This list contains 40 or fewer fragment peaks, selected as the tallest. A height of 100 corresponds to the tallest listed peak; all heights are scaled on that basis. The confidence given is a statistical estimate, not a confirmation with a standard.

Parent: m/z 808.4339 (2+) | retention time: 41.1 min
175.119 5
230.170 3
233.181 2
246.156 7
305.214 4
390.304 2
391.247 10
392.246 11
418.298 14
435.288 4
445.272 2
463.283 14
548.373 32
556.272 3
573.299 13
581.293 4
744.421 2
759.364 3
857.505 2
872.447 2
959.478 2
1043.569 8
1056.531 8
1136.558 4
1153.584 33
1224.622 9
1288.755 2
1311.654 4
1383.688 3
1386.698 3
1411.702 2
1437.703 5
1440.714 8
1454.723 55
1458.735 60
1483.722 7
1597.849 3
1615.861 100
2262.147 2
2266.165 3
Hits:
- (tmtpro)-SAPPSLGEPTEAR (almost certain)
Calculated monoisotopic mass: 1614.8538 Da | Precursor mass error: -0.3 ppm | Intensity explained: 52% | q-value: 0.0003 | Taxon: Rattus norvegicus | Residues whose order the peaks leave open: G7-E8, P9-E11
Marked peaks:
1615.861,parent
1153.584,y11
463.283,b2
573.299,y5
392.246,b1
1224.622,y12
1056.531,y10
1043.569,b8
246.156,y2
175.119,y1
435.288,a2
305.214,intact tag
581.293,int. PPSLGE
1136.558,y11-NH3
759.364,y7
556.272,y5-NH3
857.505,b6
744.421,b5
445.272,b2-H2O
959.478,y9
872.447,y8

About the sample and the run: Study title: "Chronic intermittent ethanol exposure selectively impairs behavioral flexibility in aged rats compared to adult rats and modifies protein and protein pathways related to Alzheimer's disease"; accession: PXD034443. The sample derives from Rattus norvegicus. The sample: material: hippocampus; time: aged (70 weeks old at start); tmt mix: ethanol gavage and water gavage rats; fraction: 15. The protease here was trypsin. Spectrometer: Q Exactive HF.